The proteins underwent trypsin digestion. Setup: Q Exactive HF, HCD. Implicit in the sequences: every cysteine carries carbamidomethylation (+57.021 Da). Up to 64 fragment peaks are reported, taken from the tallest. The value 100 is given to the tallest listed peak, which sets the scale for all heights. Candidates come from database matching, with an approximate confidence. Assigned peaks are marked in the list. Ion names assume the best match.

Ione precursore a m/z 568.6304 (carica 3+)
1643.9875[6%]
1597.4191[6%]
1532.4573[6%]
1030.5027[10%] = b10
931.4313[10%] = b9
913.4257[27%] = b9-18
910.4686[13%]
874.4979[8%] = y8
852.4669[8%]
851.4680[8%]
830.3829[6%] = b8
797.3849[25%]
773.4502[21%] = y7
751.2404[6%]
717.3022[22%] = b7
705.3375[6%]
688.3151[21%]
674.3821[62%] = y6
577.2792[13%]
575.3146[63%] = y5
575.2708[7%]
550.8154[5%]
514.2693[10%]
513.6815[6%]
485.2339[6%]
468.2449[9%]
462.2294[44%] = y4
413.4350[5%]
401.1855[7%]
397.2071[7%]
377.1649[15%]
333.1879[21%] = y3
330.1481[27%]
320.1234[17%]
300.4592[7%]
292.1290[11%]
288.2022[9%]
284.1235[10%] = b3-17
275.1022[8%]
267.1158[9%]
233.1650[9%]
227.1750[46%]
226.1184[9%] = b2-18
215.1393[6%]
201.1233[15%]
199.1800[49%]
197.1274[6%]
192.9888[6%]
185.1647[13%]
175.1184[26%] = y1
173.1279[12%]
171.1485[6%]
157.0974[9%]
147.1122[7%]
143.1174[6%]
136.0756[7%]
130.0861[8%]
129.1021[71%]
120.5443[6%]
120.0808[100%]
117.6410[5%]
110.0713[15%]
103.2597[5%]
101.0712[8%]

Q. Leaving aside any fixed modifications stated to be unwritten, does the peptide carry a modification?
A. No, there is none to report.

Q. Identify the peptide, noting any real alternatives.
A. DKGSVDDLTVVLESAR
Certainty: secure, 99%
Other contenders: none

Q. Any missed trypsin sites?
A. 1 left uncut: after K2.

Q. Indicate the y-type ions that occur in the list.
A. y1, y3, y4, y5, y6, y7 and y8.

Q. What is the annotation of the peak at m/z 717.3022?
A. m/z 717.3022 is due to b7, that is, the first 7 residues (DKGSVDD), charge 1+.